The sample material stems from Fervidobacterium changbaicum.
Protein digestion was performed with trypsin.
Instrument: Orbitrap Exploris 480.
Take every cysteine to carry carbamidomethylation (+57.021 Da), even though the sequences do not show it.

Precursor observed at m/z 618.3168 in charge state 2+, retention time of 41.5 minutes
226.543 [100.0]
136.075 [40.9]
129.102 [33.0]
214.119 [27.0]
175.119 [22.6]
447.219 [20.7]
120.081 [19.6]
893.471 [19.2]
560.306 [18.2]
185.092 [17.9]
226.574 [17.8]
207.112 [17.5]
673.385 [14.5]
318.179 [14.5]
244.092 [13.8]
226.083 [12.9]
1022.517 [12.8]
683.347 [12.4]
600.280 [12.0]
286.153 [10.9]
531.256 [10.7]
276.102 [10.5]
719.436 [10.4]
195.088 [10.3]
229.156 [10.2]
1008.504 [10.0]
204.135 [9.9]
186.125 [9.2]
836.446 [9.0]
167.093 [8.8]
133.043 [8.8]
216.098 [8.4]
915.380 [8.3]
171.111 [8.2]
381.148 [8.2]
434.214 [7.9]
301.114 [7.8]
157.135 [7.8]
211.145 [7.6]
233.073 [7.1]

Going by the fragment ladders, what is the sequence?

For precursor m/z 618.3168 and charge 2+: neutral mass 1234.619 Da.

y ladder, starting at 19.018 for water plus a proton, read from the C-terminus:
y2 204.135: +185.117 = a gap that could be G + K
y3 318.179: +114.044 = N
y4 447.219: +129.040 = E
y5 560.306: +113.087 = L/I
y6 673.385: +113.079 = L/I
y7 836.446: +163.061 = Y
y8 893.471: +57.025 = G
y9 1022.517: +129.046 = E
From the final y ion to the whole peptide (MH+): 213.11 = a gap that could be G + R, or N + V

So far the sequence reads {213.11}EGYLLEN{185.117}, with masses in place of the unread parts. Any L could be I.

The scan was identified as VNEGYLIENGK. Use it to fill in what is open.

213.11: VN, 213.111 by calculation
185.117: GK, 185.116 by calculation
Whole peptide: calculated 1234.619 Da, measured 1234.619.

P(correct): 99%
Assignments:
204.135	y2
318.179	y3
447.219	y4
560.306	y5
673.385	y6
836.446	y7
893.471	y8
1022.517	y9
214.119	b2
129.102	y1-H2O
186.125	a2
301.114	internal NEG
136.075	imm Y